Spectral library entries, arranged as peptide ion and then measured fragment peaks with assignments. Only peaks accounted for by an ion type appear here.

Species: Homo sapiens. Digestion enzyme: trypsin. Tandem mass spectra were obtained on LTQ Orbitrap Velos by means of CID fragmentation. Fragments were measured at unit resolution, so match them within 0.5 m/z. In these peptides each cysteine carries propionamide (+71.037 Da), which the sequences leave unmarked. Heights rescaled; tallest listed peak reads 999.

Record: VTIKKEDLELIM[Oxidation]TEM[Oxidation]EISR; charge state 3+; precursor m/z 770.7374
(642.3,999) b11^2
(1028.8,978) y8
(881.6,731) y7
(1029.8,672) y8 iso1
(1025.4,490) b17^2
(882.5,437) y7 iso1
(515.0,406) y8^2
(1010.5,392) y8-18
(1056.7,359) b9
(651.6,329) y5
(628.0,313) y10^2
(780.5,277) y6
(1141.8,238) y9
(1055.9,234) y17^2
(863.6,230) y7-18
(830.4,214) b14^2
(442.4,211) b4
(262.3,194) y2
How sure: almost certain, 99%